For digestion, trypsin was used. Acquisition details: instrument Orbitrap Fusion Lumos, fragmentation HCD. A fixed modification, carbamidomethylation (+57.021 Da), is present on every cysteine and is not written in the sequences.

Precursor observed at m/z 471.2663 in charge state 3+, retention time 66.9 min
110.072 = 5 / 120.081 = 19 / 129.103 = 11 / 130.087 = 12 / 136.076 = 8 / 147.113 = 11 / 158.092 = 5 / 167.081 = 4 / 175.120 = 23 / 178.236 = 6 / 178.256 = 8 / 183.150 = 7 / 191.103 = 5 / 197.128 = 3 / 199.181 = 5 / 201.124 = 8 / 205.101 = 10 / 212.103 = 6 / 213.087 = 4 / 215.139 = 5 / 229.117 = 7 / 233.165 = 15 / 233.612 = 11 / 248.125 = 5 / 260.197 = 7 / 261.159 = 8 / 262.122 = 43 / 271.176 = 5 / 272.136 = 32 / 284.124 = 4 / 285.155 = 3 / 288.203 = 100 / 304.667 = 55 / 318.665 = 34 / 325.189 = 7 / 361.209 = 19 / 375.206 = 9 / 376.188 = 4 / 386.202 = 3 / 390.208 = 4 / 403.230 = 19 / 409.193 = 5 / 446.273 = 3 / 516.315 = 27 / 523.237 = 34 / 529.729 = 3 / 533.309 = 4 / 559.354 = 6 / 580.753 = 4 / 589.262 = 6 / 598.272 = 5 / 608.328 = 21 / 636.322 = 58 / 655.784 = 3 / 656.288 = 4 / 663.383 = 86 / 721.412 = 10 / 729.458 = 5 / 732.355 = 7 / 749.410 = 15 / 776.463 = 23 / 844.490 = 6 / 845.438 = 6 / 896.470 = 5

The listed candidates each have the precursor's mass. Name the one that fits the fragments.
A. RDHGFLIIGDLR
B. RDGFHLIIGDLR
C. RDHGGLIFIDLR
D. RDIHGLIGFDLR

RDHGGLIFIDLR (C). b and y ion matches: 7 for A, 4 for B, 17 for C and 4 for D.

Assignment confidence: 99%
Peaks accounted for:
imm. H	110.07
imm. F	120.08
y1-NH3	158.09
y1	175.12
internal ID-CO	201.12
b3^2+	205.10
internal ID	229.12
internal IF-CO	233.17
b4^2+	233.61
internal IF	261.16
b5^2+	262.12
y2-NH3	271.18
b2	272.14
y2	288.20
b6^2+	318.67
b7^2+	375.21
internal FID	376.19
y3-NH3	386.20
y3	403.23
b3	409.19
y4	516.32
b5	523.24
a6	608.33
b6	636.32
y5	663.38
a7	721.41
b7	749.41
y6	776.46
b8	896.47